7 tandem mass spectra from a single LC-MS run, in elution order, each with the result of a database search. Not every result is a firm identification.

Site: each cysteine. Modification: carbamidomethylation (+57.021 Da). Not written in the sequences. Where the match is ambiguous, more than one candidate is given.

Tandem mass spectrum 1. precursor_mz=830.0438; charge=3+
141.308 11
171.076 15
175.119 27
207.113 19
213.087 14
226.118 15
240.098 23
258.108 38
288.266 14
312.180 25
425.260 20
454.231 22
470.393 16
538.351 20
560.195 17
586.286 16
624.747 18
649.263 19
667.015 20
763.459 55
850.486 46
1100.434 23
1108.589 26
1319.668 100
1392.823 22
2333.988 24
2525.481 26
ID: STSFEGPM[+15.9949]DAEPDEQSPQILHR isolated at M+1, fairly confident, 90%
Mods: oxidation on M8; Calculated mass: 2486.1020 Da; Cleavages seen: 7 of 21; Observed mass: 2487.110 Da (M+1 peak)
Assignments:
141.308 11 ?
171.076 15 b2-H2O
175.119 27 y1
207.113 19 ?
213.087 14 internal PD
226.118 15 internal PQ
240.098 23 ?
258.108 38 b3-H2O
288.266 14 ?
312.180 25 y2
425.260 20 y3
454.231 22 ?
470.393 16 ?
538.351 20 y4
560.195 17 ?
586.286 16 ?
624.747 18 ?
649.263 19 ?
667.015 20 ?
763.459 55 y6
850.486 46 y7
1100.434 23 ?
1108.589 26 ?
1319.668 100 y11
1392.823 22 ?
2333.988 24 ?
2525.481 26 ?

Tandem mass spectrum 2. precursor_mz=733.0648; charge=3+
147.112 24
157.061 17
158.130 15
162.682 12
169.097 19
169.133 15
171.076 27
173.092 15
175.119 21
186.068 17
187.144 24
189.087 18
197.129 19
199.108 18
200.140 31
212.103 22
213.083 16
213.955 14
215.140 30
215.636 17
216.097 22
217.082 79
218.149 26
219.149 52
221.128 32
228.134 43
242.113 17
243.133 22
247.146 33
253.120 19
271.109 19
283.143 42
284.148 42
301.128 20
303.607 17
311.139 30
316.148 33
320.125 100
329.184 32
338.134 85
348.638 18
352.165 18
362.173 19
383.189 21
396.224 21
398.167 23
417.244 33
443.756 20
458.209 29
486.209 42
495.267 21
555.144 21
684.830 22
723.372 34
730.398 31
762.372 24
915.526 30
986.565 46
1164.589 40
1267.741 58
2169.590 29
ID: TDVQSATINPALAGKDVVAQAK, fairly confident, 90%
Mods: none; Calculated mass: 2196.1750 Da; Mass error: -1.1 ppm; Cleavages seen: 9 of 21; Observed mass: 2196.173 Da
Assignments:
147.112 24 y1
157.061 17 ?
158.130 15 ?
162.682 12 ?
169.097 19 ?
169.133 15 ?
171.076 27 ?
173.092 15 ?
175.119 21 ?
186.068 17 ?
187.144 24 ?
189.087 18 a2
197.129 19 ?
199.108 18 ?
200.140 31 y2-H2O
212.103 22 ?
213.083 16 ?
213.955 14 ?
215.140 30 ?
215.636 17 ?
216.097 22 ?
217.082 79 b2
218.149 26 y2
219.149 52 ?
221.128 32 ?
228.134 43 ?
242.113 17 ?
243.133 22 ?
247.146 33 ?
253.120 19 ?
271.109 19 ?
283.143 42 ?
284.148 42 ?
301.128 20 ?
303.607 17 ?
311.139 30 ?
316.148 33 b3
320.125 100 ?
329.184 32 y3-NH3
338.134 85 ?
348.638 18 ?
352.165 18 ?
362.173 19 ?
383.189 21 ?
396.224 21 internal INPA
398.167 23 ?
417.244 33 y4
443.756 20 ?
458.209 29 ?
486.209 42 ?
495.267 21 ?
555.144 21 ?
684.830 22 ?
723.372 34 ?
730.398 31 y7
762.372 24 ?
915.526 30 y9
986.565 46 y10
1164.589 40 ?
1267.741 58 y13
2169.590 29 ?

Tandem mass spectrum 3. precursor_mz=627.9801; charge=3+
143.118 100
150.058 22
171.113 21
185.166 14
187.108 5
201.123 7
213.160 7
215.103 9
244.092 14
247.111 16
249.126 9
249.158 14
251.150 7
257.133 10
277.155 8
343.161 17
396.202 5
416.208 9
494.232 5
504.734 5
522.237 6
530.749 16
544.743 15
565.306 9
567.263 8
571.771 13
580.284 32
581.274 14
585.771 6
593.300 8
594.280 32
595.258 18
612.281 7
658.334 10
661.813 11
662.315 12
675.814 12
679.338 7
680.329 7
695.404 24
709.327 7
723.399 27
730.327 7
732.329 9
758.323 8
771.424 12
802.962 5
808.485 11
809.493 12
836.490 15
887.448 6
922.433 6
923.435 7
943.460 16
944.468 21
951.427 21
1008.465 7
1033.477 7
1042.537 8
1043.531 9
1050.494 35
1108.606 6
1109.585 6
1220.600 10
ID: GIVDQLHSQNQHYIVM, leaning, 70%
Observed mass: 1880.918 Da
Assignments:
143.118 100 a2
150.058 22 y1
171.113 21 b2
185.166 14 ?
187.108 5 ?
201.123 7 ?
213.160 7 ?
215.103 9 ?
244.092 14 ?
247.111 16 ?
249.126 9 y2
249.158 14 ?
251.150 7 ?
257.133 10 ?
277.155 8 ?
343.161 17 ?
396.202 5 ?
416.208 9 ?
494.232 5 ?
504.734 5 ?
522.237 6 ?
530.749 16 ?
544.743 15 ?
565.306 9 ?
567.263 8 ?
571.771 13 ?
580.284 32 ?
581.274 14 ?
585.771 6 ?
593.300 8 ?
594.280 32 ?
595.258 18 ?
612.281 7 ?
658.334 10 ?
661.813 11 ?
662.315 12 ?
675.814 12 ?
679.338 7 b12++
680.329 7 ?
695.404 24 ?
709.327 7 ?
723.399 27 ?
730.327 7 ?
732.329 9 ?
758.323 8 ?
771.424 12 ?
802.962 5 ?
808.485 11 ?
809.493 12 ?
836.490 15 ?
887.448 6 ?
922.433 6 ?
923.435 7 ?
943.460 16 ?
944.468 21 ?
951.427 21 ?
1008.465 7 ?
1033.477 7 ?
1042.537 8 ?
1043.531 9 ?
1050.494 35 ?
1108.606 6 ?
1109.585 6 ?
1220.600 10 b11

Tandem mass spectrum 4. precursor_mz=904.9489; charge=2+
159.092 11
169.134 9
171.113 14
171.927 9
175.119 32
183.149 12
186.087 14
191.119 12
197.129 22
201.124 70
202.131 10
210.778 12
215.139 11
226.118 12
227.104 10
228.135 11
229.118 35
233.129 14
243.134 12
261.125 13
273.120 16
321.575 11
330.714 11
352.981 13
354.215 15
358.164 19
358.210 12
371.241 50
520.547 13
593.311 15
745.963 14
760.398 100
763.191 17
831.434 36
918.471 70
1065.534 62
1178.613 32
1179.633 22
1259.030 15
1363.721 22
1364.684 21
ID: DLESGQLFSAPYEPVR isolated at M+1, confident, 99%
Mods: none; Calculated mass: 1806.8788 Da; Cleavages seen: 9 of 15; Observed mass: 1807.883 Da (M+1 peak)
Assignments:
159.092 11 ?
169.134 9 internal PV-CO
171.113 14 ?
171.927 9 ?
175.119 32 y1
183.149 12 ?
186.087 14 internal GQ
191.119 12 ?
197.129 22 internal PV
201.124 70 a2
202.131 10 ?
210.778 12 ?
215.139 11 internal LE-CO
226.118 12 ?
227.104 10 internal EP
228.135 11 ?
229.118 35 b2
233.129 14 internal PY-CO
243.134 12 internal LE
261.125 13 internal PY
273.120 16 internal SGQ
321.575 11 ?
330.714 11 ?
352.981 13 ?
354.215 15 y3-NH3
358.164 19 b3
358.210 12 ?
371.241 50 y3
520.547 13 ?
593.311 15 ?
745.963 14 ?
760.398 100 y6
763.191 17 ?
831.434 36 y7
918.471 70 y8
1065.534 62 y9
1178.613 32 y10
1179.633 22 ?
1259.030 15 ?
1363.721 22 ?
1364.684 21 ?

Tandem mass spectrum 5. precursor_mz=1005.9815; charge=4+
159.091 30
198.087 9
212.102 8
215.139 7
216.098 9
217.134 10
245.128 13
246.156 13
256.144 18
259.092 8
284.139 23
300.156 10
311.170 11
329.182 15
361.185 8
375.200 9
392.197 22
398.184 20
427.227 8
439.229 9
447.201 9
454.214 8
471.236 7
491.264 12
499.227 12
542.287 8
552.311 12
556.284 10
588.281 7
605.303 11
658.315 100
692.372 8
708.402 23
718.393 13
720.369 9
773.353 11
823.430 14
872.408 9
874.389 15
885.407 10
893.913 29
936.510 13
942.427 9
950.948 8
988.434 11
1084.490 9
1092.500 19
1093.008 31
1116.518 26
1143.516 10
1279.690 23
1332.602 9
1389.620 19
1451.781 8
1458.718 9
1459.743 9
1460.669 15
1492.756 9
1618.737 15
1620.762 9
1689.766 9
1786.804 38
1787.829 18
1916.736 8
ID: QSLPFFVNLGWDDTITPWNPAGTAGTDKNTDGPEEAR isolated at M+3, fairly confident, 95%
Mods: none; Calculated mass: 4016.8817 Da; Cleavages seen: 18 of 36; Observed mass: 4019.897 Da (M+3 peak)
Assignments:
159.091 30 immonium W
198.087 9 b2-H2O
212.102 8 internal NP
215.139 7 internal TI
216.098 9 b2
217.134 10 internal PF-CO
245.128 13 internal PF
246.156 13 y2
256.144 18 internal PW-CO
259.092 8 internal EE
284.139 23 internal PW
300.156 10 ?
311.170 11 b3-H2O
329.182 15 b3
361.185 8 internal FVN
375.200 9 y3
392.197 22 internal PFF
398.184 20 internal PWN
427.227 8 ?
439.229 9 ?
447.201 9 ?
454.214 8 ?
471.236 7 internal NLGW
491.264 12 internal PFFV
499.227 12 internal TPWN
542.287 8 ?
552.311 12 ?
556.284 10 b5-NH3
588.281 7 ?
605.303 11 ?
658.315 100 y6
692.372 8 a6
708.402 23 ?
718.393 13 internal PFFVNL
720.369 9 b6
773.353 11 y7
823.430 14 ?
872.408 9 ?
874.389 15 y8
885.407 10 y18-NH3++
893.913 29 y18++
936.510 13 ?
942.427 9 y19-NH3++
950.948 8 ?
988.434 11 y9
1084.490 9 ?
1092.500 19 y21++
1093.008 31 y21++ isotope
1116.518 26 y10
1143.516 10 ?
1279.690 23 ?
1332.602 9 y12
1389.620 19 y13
1451.781 8 ?
1458.718 9 ?
1459.743 9 ?
1460.669 15 y14
1492.756 9 ?
1618.737 15 y16
1620.762 9 b14
1689.766 9 y17
1786.804 38 y18
1787.829 18 y33-H2O++
1916.736 8 ?

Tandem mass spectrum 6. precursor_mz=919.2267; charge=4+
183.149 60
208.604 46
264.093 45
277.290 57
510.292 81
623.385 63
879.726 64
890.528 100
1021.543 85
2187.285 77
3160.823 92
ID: VPIAEVLPAMVDLLPLKDDYEENSPVYECLLK isolated at M+1, tentative, 60%
Observed mass: 3672.878 Da (M+1 peak)
Assignments:
183.149 60 ?
208.604 46 ?
264.093 45 ?
277.290 57 ?
510.292 81 b5
623.385 63 ?
879.726 64 ?
890.528 100 b9
1021.543 85 y8
2187.285 77 ?
3160.823 92 ?

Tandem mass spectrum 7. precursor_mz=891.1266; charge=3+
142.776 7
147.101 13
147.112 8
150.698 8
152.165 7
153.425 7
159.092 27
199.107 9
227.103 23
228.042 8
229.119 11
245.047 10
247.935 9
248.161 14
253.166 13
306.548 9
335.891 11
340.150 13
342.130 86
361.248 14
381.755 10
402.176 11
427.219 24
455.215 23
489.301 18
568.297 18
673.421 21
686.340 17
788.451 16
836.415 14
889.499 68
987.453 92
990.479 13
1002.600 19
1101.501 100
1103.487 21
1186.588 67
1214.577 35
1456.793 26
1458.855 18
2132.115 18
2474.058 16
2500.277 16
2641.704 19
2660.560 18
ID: LREGETWDNIPEDLLTDLAQLTK isolated at M+1, confident, 99%
Mods: none; Calculated mass: 2669.3548 Da; Cleavages seen: 12 of 22; Observed mass: 2670.358 Da (M+1 peak)
Assignments:
142.776 7 ?
147.101 13 ?
147.112 8 y1
150.698 8 ?
152.165 7 ?
153.425 7 ?
159.092 27 immonium W
199.107 9 internal PE-CO
227.103 23 internal PE
228.042 8 ?
229.119 11 internal DL
245.047 10 ?
247.935 9 ?
248.161 14 y2
253.166 13 b2-NH3
306.548 9 ?
335.891 11 ?
340.150 13 ?
342.130 86 internal PED
361.248 14 y3
381.755 10 ?
402.176 11 ?
427.219 24 ?
455.215 23 internal IPED
489.301 18 y4
568.297 18 internal PEDLL
673.421 21 y6
686.340 17 b6
788.451 16 y7
836.415 14 ?
889.499 68 y8
987.453 92 b8
990.479 13 b17-H2O++
1002.600 19 y9
1101.501 100 b9
1103.487 21 ?
1186.588 67 a10
1214.577 35 b10
1456.793 26 y13
1458.855 18 ?
2132.115 18 ?
2474.058 16 ?
2500.277 16 ?
2641.704 19 ?
2660.560 18 ?

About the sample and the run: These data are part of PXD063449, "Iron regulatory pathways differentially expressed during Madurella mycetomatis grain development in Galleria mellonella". The sample derives from Madurella mycetomatis. Madurella mycetomatis grain formation was studied in a Galleria mellonella larval infection model by transcriptomics. The sample: strain: MM55; material: mycelia; treatment: iron limitation; time: 7 days; medium: iron-deplete yeast nitrogen base with glucose and glutamine, pH 6.5; extract: SDS lysate, FASP tryptic digest. Cleaved with trypsin. Acquisition: HCD on Q Exactive.